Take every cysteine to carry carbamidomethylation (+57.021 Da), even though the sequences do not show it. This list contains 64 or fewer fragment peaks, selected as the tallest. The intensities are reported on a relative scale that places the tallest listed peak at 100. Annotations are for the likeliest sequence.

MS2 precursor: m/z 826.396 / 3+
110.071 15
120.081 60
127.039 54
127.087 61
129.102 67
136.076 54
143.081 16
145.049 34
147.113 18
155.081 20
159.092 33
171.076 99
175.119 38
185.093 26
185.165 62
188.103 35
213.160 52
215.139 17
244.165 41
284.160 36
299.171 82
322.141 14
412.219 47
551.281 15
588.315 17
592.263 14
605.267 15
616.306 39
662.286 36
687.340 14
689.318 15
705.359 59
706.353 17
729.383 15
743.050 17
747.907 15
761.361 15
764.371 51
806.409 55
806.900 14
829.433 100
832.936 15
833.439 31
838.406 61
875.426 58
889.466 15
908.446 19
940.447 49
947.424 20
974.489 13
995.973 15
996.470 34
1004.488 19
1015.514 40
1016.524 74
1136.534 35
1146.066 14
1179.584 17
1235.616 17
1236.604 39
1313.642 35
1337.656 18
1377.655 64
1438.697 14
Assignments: {"175.119": "y1 +R", "605.267": "y5", "662.286": "y6 +G", "761.361": "y7 +V", "947.424": "y9 +GE", "1377.655": "y13", "689.318": "y13^2", "838.406": "y16^2 +P[Oxidation]GK", "940.447": "y18^2 +GF", "1004.488": "y19^2 +Q", "1146.066": "y22^2 +P[Oxidation]GL", "764.371": "y22^3", "908.446": "b18^2", "1313.642": "y13-CH4SO", "806.409": "y16-CH4SO^2", "995.973": "y19-NH3^2", "120.081": "immonium F", "996.470": "y19-NH3^2+i"}
Hits:
  GEP[Oxidation]GLQGFP[Oxidation]GKP[Oxidation]GFLGEVGP[Oxidation]P[Oxidation]GM[Oxidation]R, 35%
Neutral mass: 2476.166 Da

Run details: The specimen is from Homo sapiens. Conditions of this sample: material: tumor tissue; clinical group: adamantinomatous craniopharyngioma. The digest was prepared with trypsin. Spectra were acquired by HCD fragmentation; the instrument was Q Exactive Plus.